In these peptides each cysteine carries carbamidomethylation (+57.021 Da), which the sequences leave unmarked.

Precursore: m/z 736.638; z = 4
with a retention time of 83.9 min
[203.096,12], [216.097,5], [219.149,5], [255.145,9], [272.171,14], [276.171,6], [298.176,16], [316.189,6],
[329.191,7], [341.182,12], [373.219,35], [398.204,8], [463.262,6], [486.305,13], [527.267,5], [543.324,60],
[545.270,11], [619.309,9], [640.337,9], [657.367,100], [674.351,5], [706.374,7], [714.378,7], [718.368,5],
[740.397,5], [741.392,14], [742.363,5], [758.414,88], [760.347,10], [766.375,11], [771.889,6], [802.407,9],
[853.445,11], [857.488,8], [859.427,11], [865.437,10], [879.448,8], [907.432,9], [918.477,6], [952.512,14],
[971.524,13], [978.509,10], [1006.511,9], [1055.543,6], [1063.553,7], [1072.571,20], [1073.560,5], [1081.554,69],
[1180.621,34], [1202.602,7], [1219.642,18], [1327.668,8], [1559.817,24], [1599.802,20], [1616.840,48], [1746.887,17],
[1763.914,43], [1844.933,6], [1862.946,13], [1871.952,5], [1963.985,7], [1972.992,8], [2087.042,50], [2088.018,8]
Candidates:
1) TTIFKDFVEVFGPDKFTNVTNGITPR: 0.99
Mods: none | Theoretical neutral mass: 2942.5178 Da | Intensity explained: 80% | Bond coverage: 20 of 25 | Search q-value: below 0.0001 | Protein: Alpha-1,4 glucan phosphorylase (SMACR_09126, A0A8S8ZGG3) | Location: 515-540 | Measured neutral mass: 2942.523 Da
Identified fragments: 272.171 (y2), 373.219 (y3), 486.305 (y4), 543.324 (y5), 657.367 (y6), 329.191 (y6²⁺), 758.414 (y7), 857.488 (y8), 971.524 (y9), 1072.571 (y10), 1219.642 (y11), 1559.817 (y14), 1616.840 (y15), 1763.914 (y16), 316.189 (b3), 463.262 (b4), 706.374 (b6), 853.445 (b7), 952.512 (b8), 1081.554 (b9), 1180.621 (b10), 741.392 (b13²⁺), 1871.952 (b16), 1972.992 (b17), 2087.042 (b18), 255.145 (y2-NH3), 640.337 (y6-NH3), 740.397 (y7-H2O), 1055.543 (y10-NH3), 1202.602 (y11-NH3), 771.889 (y14-NH3²⁺), 1599.802 (y15-NH3), 1746.887 (y16-NH3), 298.176 (b3-H2O), 1063.553 (b9-H2O), 216.097 (int(TN)), 276.171 (int(FK)), 341.182 (int(PDK)), 398.204 (int(GPDK))

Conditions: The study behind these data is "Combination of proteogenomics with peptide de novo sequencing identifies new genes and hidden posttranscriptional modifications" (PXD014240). The sample is from Sordaria macrospora. Sample details: strain: R19027 (wild type); genotype: wild type; genome: PRJNA391581; material: mycelium; time: 7 days; medium: BMM liquid medium; method: trypsin digestion, pH 8. The protease used was trypsin.